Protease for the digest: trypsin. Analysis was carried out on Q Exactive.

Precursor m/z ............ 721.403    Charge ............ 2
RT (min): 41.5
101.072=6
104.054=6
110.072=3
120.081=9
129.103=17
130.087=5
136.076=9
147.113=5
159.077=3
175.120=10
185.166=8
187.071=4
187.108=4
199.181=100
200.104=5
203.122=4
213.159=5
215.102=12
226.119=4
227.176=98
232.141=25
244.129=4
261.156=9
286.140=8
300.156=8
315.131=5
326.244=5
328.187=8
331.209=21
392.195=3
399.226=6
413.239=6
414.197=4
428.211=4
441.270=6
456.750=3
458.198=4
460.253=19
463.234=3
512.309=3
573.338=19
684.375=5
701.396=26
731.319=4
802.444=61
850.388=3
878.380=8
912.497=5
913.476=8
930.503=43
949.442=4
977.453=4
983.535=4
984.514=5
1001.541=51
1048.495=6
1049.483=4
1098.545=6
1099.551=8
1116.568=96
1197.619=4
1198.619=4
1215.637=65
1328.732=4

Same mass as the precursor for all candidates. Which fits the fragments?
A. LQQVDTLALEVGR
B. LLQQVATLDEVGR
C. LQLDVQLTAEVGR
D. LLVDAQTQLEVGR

Choice D, LLVDAQTQLEVGR. Ion types: b and y; matched: 6 for A, 7 for B, 5 for C and 16 for D.

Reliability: 0.99
Annotation: 199.181 a2, 227.176 b2, 1116.568 y10, 1215.637 y11, 802.444 y7, 1001.541 y9, 930.503 y8, 701.396 y6, 232.141 y2, 331.209 y3, 573.338 y5, 460.253 y4, 215.102 internal VD, 175.120 y1, 1099.551 y10-NH3, 913.476 y8-NH3, 185.166 internal LV-CO, 286.140 internal VDA, 328.187 internal LVD, 399.226 internal LVDA, 101.072 Imm-Q, 441.270 b4, 326.244 b3, 912.497 y8-H2O, 315.131 internal DAQ, 984.514 y9-NH3, 213.159 internal LV, 200.104 internal AQ, 684.375 y6-NH3, 983.535 y9-H2O, 1328.732 y12, 1198.619 y11-NH3, 1197.619 y11-H2O, 187.071 internal DA, 414.197 internal VDAQ, 187.108 internal VD-CO, 456.750 y8-H2O++, 512.309 b5, 159.077 internal DA-CO